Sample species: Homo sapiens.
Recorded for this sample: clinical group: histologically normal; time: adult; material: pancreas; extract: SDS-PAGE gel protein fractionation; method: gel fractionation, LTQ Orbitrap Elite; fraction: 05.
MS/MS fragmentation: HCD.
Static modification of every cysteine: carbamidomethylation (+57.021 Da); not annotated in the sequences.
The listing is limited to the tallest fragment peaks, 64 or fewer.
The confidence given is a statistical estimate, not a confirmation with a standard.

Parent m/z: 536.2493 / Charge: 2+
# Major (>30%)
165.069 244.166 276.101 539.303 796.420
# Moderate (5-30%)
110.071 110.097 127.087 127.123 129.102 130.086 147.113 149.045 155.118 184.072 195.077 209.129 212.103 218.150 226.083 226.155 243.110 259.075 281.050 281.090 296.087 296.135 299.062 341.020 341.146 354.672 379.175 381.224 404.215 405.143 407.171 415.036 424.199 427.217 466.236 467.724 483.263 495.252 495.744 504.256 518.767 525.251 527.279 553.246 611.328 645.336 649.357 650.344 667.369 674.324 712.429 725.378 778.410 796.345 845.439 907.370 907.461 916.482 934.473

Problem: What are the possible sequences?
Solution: M[+15.9949]QEQGTHPK
Probability correct: 0.99
Next best: nothing close

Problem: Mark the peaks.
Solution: 147.113 -> y1 +K, 244.166 -> y2 +P, 381.224 -> y3 +H, 276.101 -> b2 +M[+15.9949]Q, 405.143 -> b3 +E, 129.102 -> y1-H2O, 130.086 -> y1-NH3, 226.155 -> y2-H2O, 212.103 -> b2-CH4SO, 259.075 -> b2-NH3, 341.146 -> b3-CH4SO, 907.370 -> b8-H2O, 296.135 -> int GTH, 110.071 -> imm. H

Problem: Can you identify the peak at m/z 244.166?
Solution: Assignment for m/z 244.166: y2, i.e. the last 2 residues (PK), charge 1+.

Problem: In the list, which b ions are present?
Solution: b2 and b3.

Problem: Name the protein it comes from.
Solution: Myosin-9 (MYH9, P35579), residues 547 to 555.